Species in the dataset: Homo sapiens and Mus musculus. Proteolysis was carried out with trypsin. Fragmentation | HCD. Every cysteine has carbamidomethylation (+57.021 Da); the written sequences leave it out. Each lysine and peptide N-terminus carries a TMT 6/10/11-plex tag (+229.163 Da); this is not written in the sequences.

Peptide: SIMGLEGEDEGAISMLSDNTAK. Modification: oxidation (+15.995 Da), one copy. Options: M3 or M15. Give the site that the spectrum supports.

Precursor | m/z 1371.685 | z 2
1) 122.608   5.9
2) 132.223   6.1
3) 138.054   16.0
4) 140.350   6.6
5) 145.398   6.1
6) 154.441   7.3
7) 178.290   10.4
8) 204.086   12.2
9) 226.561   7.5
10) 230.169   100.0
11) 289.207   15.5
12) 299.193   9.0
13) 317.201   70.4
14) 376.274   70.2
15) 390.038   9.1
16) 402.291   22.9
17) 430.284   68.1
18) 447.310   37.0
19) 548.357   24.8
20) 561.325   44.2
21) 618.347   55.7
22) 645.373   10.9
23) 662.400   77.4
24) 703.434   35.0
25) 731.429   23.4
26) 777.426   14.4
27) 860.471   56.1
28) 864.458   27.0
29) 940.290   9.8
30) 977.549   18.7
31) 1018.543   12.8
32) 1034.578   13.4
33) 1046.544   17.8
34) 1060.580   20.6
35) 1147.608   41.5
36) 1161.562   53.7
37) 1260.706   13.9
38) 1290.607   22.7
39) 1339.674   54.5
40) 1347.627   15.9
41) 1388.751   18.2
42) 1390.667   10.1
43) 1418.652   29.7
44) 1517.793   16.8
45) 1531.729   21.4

b4 at 618.347, b6 at 860.471 and b9 at 1161.562 will fit M15 but will not fit M3. Position of the modification: M15. Written out: SIMGLEGEDEGAISM[Oxidation]LSDNTAK.

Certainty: firm
Ions assigned: y1 = 376.274, y2 = 447.310, y3 = 548.357, y4 = 662.400, y5 = 777.426, y6 = 864.458, y7 = 977.549, b1 = 317.201, b2 = 430.284, b3 = 561.325, b4 = 618.347, b5 = 731.429, b6 = 860.471, b9 = 1161.562, b10 = 1290.607, b11 = 1347.627, b12 = 1418.652, y4-NH3 = 645.373, y8-CH4SO = 1060.580, y9-CH4SO = 1147.608, y12-CH4SO = 1388.751, y13-CH4SO = 1517.793, a1 = 289.207, a2 = 402.291, a5 = 703.434, a12 = 1390.667, parent-CH4SO^2+ = 1339.674, tag ion = 230.169